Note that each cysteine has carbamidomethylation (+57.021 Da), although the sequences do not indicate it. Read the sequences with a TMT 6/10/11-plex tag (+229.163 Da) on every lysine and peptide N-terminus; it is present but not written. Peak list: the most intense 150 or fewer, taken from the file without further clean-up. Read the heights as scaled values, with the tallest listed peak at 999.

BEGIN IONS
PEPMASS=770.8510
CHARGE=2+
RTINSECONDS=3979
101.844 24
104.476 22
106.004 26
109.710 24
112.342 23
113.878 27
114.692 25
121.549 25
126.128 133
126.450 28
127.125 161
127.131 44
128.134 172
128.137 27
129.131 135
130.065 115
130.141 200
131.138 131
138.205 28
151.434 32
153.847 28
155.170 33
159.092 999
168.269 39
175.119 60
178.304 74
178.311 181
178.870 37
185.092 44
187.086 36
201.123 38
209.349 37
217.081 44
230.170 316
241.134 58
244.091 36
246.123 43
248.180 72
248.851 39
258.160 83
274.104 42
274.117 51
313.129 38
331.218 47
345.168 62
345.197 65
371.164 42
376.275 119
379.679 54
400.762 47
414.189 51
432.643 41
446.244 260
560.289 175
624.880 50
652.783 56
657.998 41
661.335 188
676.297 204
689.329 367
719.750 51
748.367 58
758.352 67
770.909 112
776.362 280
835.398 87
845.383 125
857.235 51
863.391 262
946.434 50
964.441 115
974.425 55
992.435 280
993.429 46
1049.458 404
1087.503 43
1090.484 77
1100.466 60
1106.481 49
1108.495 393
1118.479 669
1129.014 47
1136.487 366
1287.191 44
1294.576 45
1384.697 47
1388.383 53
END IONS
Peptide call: TDNESSEGSWVT
Match confidence: high
Precursor mass error: -1.1 ppm | Bond coverage: 9 of 11 | Protein's organism: Mus musculus | Cleavage: one end was not made by the enzyme | Stretches of unproven order: W10-T12
Fragment assignments: reporter at 126.128, reporter at 127.125, reporter at 127.131, reporter at 128.134, reporter at 128.137, reporter at 129.131, reporter at 130.141, reporter at 131.138, imm. W at 159.092, y2-H2O at 201.123, ES internal at 217.081, tag ion at 230.170, NE internal at 244.091, SW-CO internal at 246.123, SEG internal at 274.104, SW internal at 274.117, b1 at 331.218, b2 at 446.244, b3 at 560.289, a4 at 661.335, b4 at 689.329, a5 at 748.367, b5-H2O at 758.352, b5 at 776.362, a6 at 835.398, b6-H2O at 845.383, b6 at 863.391, a7 at 964.441, b7-H2O at 974.425, b7 at 992.435, b8 at 1049.458, a9 at 1108.495, b9-H2O at 1118.479, b9 at 1136.487

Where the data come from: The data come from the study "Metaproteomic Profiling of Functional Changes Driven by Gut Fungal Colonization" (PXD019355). Organism(s): Mus musculus. Recorded for this sample: material: jejunal tissue. The digestion used trypsin. The instrument in this experiment was Orbitrap Fusion Lumos; ions were fragmented by HCD.